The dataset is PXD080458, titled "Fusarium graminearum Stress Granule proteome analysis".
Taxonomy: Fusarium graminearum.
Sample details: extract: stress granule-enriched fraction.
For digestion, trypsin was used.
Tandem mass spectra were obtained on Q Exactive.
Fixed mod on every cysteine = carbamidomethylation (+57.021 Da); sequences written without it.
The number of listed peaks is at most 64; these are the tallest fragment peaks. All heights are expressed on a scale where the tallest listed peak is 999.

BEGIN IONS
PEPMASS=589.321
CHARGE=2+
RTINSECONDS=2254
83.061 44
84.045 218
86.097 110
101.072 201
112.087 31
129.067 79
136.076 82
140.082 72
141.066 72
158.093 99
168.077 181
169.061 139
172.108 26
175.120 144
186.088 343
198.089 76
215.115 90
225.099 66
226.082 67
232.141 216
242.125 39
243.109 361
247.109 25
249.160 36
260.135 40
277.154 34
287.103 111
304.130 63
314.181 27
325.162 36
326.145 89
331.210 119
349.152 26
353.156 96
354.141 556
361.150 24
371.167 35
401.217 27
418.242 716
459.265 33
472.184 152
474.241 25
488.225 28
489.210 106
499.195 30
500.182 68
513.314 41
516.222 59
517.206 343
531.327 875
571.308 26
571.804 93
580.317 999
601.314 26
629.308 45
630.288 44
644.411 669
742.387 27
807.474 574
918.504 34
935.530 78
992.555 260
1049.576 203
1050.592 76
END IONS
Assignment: QGGQYLLSVGR (firm)
PTMs: none
Formula: C51H84N16O16
Monoisotopic mass: 1176.6251 Da
Bonds covered: 10 of 10
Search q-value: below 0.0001
Observed mass: 1176.627 Da
Stretches of unproven order: none
Marked peaks:
| m/z | ion |
|---|---|
| 84.045 | immonium Q-NH3 |
| 86.097 | immonium L/I |
| 101.072 | a(1) |
| 112.087 | immonium R-NH3 |
| 136.076 | immonium Y |
| 158.093 | a(2) |
| 168.077 | b(2)-H2O |
| 169.061 | b(2)-NH3 |
| 175.120 | y(1) |
| 186.088 | b(2) |
| 215.115 | a(3) |
| 225.099 | b(3)-H2O |
| 226.082 | b(3)-NH3 |
| 232.141 | y(2) |
| 243.109 | b(3) |
| 249.160 | int(YL-CO) |
| 277.154 | int(YL) |
| 314.181 | y(3)-NH3 |
| 331.210 | y(3) |
| 349.152 | int(GQY) |
| 353.156 | b(4)-H2O |
| 354.141 | b(4)-NH3 |
| 371.167 | b(4) |
| 401.217 | y(4)-NH3 |
| 418.242 | y(4) |
| 459.265 | y(8)-H2O(2+) |
| 513.314 | y(5)-H2O |
| 516.222 | b(5)-H2O |
| 517.206 | b(5)-NH3 |
| 531.327 | y(5) |
| 580.317 | precursor-H2O(2+) |
| 629.308 | b(6)-H2O |
| 630.288 | b(6)-NH3 |
| 644.411 | y(6) |
| 742.387 | b(7)-H2O |
| 807.474 | y(7) |
| 918.504 | y(8)-NH3 |
| 935.530 | y(8) |
| 992.555 | y(9) |
| 1049.576 | y(10) |